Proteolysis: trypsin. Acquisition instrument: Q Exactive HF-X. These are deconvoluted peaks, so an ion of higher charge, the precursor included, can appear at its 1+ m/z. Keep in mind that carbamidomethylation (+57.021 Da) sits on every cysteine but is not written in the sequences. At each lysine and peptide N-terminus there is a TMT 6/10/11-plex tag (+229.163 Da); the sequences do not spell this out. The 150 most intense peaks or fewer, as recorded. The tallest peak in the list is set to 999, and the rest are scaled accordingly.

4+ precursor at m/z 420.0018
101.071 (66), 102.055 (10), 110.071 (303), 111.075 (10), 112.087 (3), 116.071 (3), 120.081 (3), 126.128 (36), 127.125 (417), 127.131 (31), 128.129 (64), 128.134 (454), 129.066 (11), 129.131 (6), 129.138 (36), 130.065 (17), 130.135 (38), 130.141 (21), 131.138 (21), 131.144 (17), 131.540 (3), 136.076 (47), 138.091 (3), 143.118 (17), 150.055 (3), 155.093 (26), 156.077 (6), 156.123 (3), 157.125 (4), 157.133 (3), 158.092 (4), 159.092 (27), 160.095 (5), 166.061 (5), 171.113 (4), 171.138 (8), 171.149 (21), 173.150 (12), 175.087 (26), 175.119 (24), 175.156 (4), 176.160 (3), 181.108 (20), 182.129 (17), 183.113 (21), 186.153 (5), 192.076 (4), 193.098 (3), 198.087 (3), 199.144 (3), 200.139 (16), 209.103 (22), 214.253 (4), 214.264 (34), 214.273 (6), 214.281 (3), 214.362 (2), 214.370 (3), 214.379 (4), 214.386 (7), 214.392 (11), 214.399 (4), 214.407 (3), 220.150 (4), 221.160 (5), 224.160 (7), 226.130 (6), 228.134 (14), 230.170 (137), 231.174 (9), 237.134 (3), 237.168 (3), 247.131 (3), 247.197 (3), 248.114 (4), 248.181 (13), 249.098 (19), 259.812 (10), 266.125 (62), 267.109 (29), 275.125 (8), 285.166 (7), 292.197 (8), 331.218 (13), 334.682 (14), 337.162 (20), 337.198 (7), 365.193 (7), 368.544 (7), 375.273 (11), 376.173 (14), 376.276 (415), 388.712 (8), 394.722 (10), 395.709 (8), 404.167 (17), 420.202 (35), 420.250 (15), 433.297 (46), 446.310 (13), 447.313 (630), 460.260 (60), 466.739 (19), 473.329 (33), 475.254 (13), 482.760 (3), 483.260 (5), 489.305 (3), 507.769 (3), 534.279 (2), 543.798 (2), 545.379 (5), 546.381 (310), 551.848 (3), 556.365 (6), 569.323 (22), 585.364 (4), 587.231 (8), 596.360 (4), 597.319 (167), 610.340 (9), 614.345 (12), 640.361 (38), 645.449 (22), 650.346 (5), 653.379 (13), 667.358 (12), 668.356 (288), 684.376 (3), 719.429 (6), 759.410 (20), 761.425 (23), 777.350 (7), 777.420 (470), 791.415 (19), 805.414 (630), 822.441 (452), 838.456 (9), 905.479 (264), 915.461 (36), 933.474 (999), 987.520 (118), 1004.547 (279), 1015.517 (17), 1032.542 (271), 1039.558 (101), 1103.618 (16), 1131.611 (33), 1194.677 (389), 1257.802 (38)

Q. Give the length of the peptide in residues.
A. 11 residues.

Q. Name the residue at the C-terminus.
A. Lysine (K).

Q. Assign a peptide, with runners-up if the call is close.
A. TEHAHQVVVAK, 99%

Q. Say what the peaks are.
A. 933.474 is b6 | 447.313 is y2 | 805.414 is b5 | 777.420 is a5 | 128.134 is tag reporter | 127.125 is tag reporter | 376.276 is y1 | 546.381 is y3 | 110.071 is Imm-H | 668.356 is b4 | 1004.547 is a7 | 1032.542 is b7 | 905.479 is a6 | 597.319 is b3 | 230.170 is intact tag | 101.071 is Imm-Q | 128.129 is tag reporter | 266.125 is HQ internal | 460.260 is b2 | 640.361 is a4 | 130.135 is tag reporter | 129.138 is tag reporter | 126.128 is tag reporter | 915.461 is b6-H2O | 1131.611 is b8 | 127.131 is tag reporter | 267.109 is EH internal | 569.323 is a3 | 209.103 is HA internal | 645.449 is y4 | 171.149 is VV-CO internal | 130.141 is tag reporter | 131.138 is tag reporter | 181.108 is HA-CO internal | 337.162 is AHQ internal | 249.098 is EH-H2O internal | 1015.517 is b7-NH3 | 131.144 is tag reporter | 143.118 is VA-CO internal | 1103.618 is a8 | 200.139 is QV-CO internal | 334.682 is b4²⁺ | 228.134 is QV internal | 331.218 is b1 | 111.075 is Imm-H+i | 102.055 is Imm-E | 231.174 is intact tag+i | 224.160 is y2²⁺ | 365.193 is HQV internal | 129.131 is tag reporter | 650.346 is b4-H2O | 171.113 is VA internal | 199.144 is VV internal | 507.769 is b7-H2O²⁺

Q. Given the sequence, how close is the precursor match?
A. Computed m/z 420.0017, giving +0.3 ppm error.

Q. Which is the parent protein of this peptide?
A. WD repeat-containing protein 1 (WDR1, O75083), residues 55 to 65.

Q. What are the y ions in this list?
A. y1, y2, y3 and y4.